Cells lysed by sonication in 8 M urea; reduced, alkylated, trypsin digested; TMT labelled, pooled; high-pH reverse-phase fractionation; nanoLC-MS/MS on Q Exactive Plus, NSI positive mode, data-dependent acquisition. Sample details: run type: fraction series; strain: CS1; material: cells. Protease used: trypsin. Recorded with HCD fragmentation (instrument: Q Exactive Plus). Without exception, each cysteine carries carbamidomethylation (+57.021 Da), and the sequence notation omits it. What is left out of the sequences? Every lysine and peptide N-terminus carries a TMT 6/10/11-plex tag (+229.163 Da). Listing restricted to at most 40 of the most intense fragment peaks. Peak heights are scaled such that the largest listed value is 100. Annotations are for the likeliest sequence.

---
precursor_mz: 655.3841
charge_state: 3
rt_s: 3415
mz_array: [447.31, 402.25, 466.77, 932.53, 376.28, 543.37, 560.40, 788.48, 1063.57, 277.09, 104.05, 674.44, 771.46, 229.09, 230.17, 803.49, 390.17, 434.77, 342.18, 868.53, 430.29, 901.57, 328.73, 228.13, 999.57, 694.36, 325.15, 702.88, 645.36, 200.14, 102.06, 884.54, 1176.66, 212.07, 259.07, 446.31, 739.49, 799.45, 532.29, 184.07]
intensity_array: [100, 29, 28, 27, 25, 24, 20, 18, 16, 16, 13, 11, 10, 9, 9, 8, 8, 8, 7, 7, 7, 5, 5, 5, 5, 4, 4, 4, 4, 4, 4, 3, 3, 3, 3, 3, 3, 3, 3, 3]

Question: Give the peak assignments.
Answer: y_1 +K 376.28, y_2 +A 447.31, y_3 +I 560.40, y_4 +N 674.44, y_5 +N 788.48, y_6 +I 901.57, b_2 +TV 430.29, b_3 +I 543.37, b_5 +LM(+15.99) 803.49, b_6 +E 932.53, b_7 +M 1063.57, b_8 +I 1176.66, y_5-NH3 771.46, y_6-NH3 884.54, y_10-NH3²⁺ 702.88, b_5-CH4SO 739.49, b_6-CH4SO 868.53, b_7-CH4SO 999.57, internal IN-CO 200.14, internal IN 228.13, internal NN 229.09, internal M(+15.99)E-H2O 259.07, internal M(+15.99)E 277.09, internal INN 342.18, internal LM(+15.99)E 390.17, immonium E 102.06, immonium M 104.05, tag ion 230.17

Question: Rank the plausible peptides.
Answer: TVILM(+15.99)EMINNIAK
Confidence: high, 99%

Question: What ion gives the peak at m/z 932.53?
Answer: Identity of m/z 932.53: b_6 - the first 6 residues (TVILME), charge 1+.

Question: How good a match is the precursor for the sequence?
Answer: Expected m/z 655.3823; deviation +2.7 ppm.

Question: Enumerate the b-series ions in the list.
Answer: b2, b3, b5, b6, b7 and b8.